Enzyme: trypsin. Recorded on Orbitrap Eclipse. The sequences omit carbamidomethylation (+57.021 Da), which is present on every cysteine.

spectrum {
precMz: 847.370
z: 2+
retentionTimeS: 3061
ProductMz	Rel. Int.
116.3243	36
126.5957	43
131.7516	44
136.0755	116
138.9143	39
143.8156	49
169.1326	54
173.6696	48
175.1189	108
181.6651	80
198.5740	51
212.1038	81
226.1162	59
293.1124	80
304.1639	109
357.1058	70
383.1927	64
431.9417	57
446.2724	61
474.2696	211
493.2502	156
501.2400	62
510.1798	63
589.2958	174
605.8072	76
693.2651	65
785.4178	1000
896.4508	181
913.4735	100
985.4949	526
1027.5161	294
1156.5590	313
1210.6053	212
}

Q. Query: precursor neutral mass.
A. Result 1692.725 Da; calc: (m/z − 1.00728) × 2.

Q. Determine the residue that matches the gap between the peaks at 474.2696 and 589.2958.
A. Here the gap is 115.0262, a match for aspartate (D) with its residue mass of 115.0269.

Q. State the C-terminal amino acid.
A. R, that is, arginine.

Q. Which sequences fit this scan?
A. GDSDYENQPVDAVER
Probability correct: 0.99

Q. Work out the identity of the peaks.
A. [(175.1189, "y1"), (304.1639, "y2"), (474.2696, "y4"), (589.2958, "y5"), (785.4178, "y7"), (913.4735, "y8"), (1027.5161, "y9"), (1156.5590, "y10"), (896.4508, "y8-NH3"), (357.1058, "b4-H2O"), (293.1124, "internal-YE"), (383.1927, "internal-PVDA"), (136.0755, "imm(Y)")]

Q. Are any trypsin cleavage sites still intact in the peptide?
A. Count: 0.

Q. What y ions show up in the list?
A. y1, y2, y4, y5, y7, y8, y9 and y10.

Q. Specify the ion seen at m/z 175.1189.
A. That peak, m/z 175.1189, is y1: the last residue (R), charge 1+.